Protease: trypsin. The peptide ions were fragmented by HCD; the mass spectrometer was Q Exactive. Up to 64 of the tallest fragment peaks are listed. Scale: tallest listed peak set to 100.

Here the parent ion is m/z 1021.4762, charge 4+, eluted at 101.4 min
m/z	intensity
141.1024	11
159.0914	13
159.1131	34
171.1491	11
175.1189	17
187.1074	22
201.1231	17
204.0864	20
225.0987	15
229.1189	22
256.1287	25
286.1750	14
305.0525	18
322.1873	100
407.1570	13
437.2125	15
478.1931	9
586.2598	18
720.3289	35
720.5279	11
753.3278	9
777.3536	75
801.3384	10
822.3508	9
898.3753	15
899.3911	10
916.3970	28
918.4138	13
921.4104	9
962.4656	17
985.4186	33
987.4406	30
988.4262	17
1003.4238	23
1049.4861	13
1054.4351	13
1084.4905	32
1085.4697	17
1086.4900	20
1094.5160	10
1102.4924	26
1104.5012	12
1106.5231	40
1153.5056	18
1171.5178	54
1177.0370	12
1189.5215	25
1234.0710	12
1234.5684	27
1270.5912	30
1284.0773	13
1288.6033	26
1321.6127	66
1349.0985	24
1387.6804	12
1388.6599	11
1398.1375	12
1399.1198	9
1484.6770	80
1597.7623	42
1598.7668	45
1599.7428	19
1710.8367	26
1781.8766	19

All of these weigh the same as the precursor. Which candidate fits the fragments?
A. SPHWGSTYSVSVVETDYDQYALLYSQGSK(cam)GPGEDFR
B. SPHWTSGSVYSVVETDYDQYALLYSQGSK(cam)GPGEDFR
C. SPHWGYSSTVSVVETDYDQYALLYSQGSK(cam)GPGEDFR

A, namely SPHWGSTYSVSVVETDYDQYALLYSQGSK(cam)GPGEDFR.

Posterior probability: 90%
Labelled peaks: 159.0914 (Imm-W), 159.1131 (internal SV-CO), 175.1189 (y1), 187.1074 (internal SV), 201.1231 (internal VE-CO), 229.1189 (internal VE), 286.1750 (internal VSV), 322.1873 (y2), 407.1570 (internal YDQ), 437.2125 (y3), 478.1931 (internal DQYA), 586.2598 (b11-H2O(2+)), 720.3289 (y6), 753.3278 (b7), 777.3536 (y7), 898.3753 (b8-H2O), 899.3911 (y23(3+)), 916.3970 (b8), 962.4656 (y8), 985.4186 (b9-H2O), 1003.4238 (b9), 1049.4861 (y9), 1084.4905 (b10-H2O), 1094.5160 (y19(2+)), 1102.4924 (b10), 1106.5231 (y10), 1171.5178 (b11-H2O), 1189.5215 (b11), 1234.5684 (y11), 1270.5912 (b12-H2O), 1284.0773 (y22(2+)), 1288.6033 (b12), 1321.6127 (y12), 1387.6804 (b13), 1398.1375 (y24(2+)), 1484.6770 (y13), 1597.7623 (y14), 1598.7668 (y14 M+1), 1599.7428 (b15-H2O), 1710.8367 (y15), 1781.8766 (y16)